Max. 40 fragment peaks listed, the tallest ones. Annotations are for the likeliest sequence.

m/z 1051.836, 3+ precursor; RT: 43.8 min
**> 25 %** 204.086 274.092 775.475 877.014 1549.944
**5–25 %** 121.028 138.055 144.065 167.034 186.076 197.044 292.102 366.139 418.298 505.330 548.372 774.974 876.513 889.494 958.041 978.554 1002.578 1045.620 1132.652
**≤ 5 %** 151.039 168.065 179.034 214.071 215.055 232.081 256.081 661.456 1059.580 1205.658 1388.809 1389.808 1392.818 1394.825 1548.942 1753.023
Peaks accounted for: 775.475: Y0++, 877.014: Y1++, 274.092: oxonium NeuAc-H2O, 1549.944: Y0, 204.086: oxonium HexNAc, 548.372: y2, 186.076: oxonium HexNAc-H2O, 138.055: oxonium HexNAc fragment, 1002.578: b7, 144.065: oxonium HexNAc fragment, 292.102: oxonium NeuAc, 889.494: b6, 366.139: oxonium HexHexNAc, 1045.620: y7, 418.298: b1, 505.330: b2, 1132.652: y8, 168.065: oxonium HexNAc-2H2O, 661.456: y3, 1753.023: Y1
Leading candidate: [+304.2071]-LSPASELPK[+304.2071] with O-linked sugar of composition HexNAc2Hex2NeuAc3 (+1603.551 Da) (unlocalised)
Posterior probability: 0.90

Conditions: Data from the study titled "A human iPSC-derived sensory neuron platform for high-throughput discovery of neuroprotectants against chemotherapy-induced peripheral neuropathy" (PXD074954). The sample was taken from Homo sapiens. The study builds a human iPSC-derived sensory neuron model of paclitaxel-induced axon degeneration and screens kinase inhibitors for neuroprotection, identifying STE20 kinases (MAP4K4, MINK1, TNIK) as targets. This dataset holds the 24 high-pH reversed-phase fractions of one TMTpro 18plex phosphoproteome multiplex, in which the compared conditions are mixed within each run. The sample: run type: fraction series; extract: Fe-NTA phosphopeptide enrichment; fraction: 4. The proteins were cleaved with trypsin. The fragmentation method was HCD, and the measurements were made on Orbitrap Ascend.